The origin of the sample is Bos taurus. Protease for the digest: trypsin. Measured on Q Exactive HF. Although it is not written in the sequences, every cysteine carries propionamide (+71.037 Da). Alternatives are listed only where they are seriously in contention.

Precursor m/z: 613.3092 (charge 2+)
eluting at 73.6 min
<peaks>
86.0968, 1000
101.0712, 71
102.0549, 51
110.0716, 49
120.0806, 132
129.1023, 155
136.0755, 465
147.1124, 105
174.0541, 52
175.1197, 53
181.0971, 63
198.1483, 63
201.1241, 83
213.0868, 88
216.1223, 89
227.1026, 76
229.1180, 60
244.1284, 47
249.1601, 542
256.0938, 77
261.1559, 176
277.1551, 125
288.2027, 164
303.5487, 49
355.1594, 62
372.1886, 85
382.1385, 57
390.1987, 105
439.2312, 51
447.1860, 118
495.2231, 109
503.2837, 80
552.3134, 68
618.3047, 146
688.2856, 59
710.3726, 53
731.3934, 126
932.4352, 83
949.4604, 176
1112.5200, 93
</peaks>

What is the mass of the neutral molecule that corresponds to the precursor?
Take the m/z, subtract 1.00728, multiply what remains by 2, and you get 1224.604 Da.

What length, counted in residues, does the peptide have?
Residue count: 9.

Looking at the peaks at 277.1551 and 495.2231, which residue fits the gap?
The gap is 218.0680, which matches tryptophan (W) with dioxidation, residue mass 218.0691.

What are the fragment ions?
147.11  y1 +K
261.16  y2 +N
390.20  y3 +E
503.28  y4 +I
618.30  y5 +D
731.39  y6 +L
949.46  y7 +W[Dioxidation]
1112.52  y8 +Y
277.16  b2 +LY
495.22  b3 +W[Dioxidation]
129.10  y1-H2O
244.13  y2-NH3
372.19  y3-H2O
932.44  y7-NH3
249.16  a2
201.12  int(LD-CO)
229.12  int(LD)
382.14  int(YW[Dioxidation])
447.19  int(W[Dioxidation]LD)
86.10  imm L/I
102.05  imm E
136.08  imm Y

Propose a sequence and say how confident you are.
LYW[Dioxidation]LDIENK, probability 0.90